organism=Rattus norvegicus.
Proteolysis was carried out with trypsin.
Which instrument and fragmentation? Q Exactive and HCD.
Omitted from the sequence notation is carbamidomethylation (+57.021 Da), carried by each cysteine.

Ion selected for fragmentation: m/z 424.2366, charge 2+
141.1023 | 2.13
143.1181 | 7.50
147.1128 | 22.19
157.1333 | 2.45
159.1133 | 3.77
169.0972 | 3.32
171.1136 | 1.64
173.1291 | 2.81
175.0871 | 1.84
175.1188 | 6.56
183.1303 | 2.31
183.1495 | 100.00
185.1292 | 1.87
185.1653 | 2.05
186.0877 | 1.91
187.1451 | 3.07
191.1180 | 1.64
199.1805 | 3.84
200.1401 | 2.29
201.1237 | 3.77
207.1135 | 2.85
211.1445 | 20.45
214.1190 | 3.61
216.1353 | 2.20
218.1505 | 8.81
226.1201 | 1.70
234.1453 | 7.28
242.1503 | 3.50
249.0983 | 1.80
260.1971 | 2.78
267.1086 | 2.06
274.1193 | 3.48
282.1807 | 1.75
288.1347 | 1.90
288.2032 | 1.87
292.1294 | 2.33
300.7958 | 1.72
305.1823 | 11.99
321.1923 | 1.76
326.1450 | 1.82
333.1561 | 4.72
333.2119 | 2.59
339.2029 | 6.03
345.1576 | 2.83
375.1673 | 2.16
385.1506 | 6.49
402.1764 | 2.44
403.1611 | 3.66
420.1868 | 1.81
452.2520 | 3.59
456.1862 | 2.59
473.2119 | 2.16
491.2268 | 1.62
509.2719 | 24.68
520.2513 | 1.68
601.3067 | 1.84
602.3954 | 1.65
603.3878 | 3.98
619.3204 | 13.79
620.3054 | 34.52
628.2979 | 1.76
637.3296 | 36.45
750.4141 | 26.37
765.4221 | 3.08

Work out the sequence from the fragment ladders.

The precursor ion at m/z 424.2366 carries charge 2+, so its neutral mass is 846.459 Da.

From the C-terminus, the y series, with water plus one proton (19.018) as its origin:
y1 147.1128: +128.0950 = K
y2 218.1505: +71.0377 = A
y3 305.1823: +87.0318 = S
y4 452.2520: +147.0697 = F
y5 509.2719: +57.0199 = G
y6 637.3296: +128.0577 = Q
y7 750.4141: +113.0845 = L/I
Interval from the last y ion to the full peptide (MH+): 97.05 = P

b series, N-terminal end first, starting from the mass of a proton (1.007):
b2 211.1445: +210.1372 = a gap that fits L/I + P (order open)
b3 339.2029: +128.0584 = Q

Peptide matched to the spectrum: PIQGFSAK, computed mass 846.460 Da. The ladders do not distinguish L from I.

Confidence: very high, 99%
Matched peaks: 183.15 [a2], 637.33 [y6], 620.31 [y6-NH3], 750.41 [y7], 509.27 [y5], 147.11 [y1], 211.14 [b2], 619.32 [y6-H2O], 305.18 [y3], 218.15 [y2], 339.20 [b3], 333.16 [int QGF], 201.12 [y2-NH3], 452.25 [y4], 242.15 [int IQ], 274.12 [int GFS-H2O], 292.13 [int GFS], 200.14 [y2-H2O], 186.09 [int QG], 420.19 [int QGFS], 321.19 [b3-H2O]